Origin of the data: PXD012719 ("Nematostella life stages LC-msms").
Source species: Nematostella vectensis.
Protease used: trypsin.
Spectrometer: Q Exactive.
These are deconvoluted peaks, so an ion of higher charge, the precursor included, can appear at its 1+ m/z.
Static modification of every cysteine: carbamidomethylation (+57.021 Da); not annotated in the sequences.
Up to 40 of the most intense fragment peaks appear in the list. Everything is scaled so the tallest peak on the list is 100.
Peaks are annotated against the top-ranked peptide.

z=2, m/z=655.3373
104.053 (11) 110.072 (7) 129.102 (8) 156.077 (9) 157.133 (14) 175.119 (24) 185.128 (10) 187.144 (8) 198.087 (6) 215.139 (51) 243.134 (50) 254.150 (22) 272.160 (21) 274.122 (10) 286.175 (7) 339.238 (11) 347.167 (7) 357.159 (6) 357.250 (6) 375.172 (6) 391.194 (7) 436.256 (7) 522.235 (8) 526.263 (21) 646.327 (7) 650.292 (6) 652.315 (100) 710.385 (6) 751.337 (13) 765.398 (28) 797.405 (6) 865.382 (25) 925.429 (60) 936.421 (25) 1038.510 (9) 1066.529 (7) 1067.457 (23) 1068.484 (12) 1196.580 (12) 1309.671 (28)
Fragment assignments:
immonium H 110.072
y1 175.119
TI-CO internal 187.144
TI internal 215.139
b3-H2O 254.150
b3 272.160
IC internal 274.122
y3 347.167
TIC-H2O internal 357.159
TIC internal 375.172
parent-H2O²⁺ 646.327
y6 652.315
y7 765.398
y8 925.429
y9 1038.510
y11 1196.580
parent 1309.671
Proposed peptide: IGTICLPAHGDR
Match confidence: 0.99
Modified residues: only the fixed ones | Chemical formula: C55H92N18O17S | Theoretical neutral mass: 1308.6609 Da | Precursor error: -0.6 ppm | Intensity explained: 57% | Cleavages seen: 7 of 11 | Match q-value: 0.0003 | Residues whose order the peaks leave open: G2-T3, P7-H9, G10-D11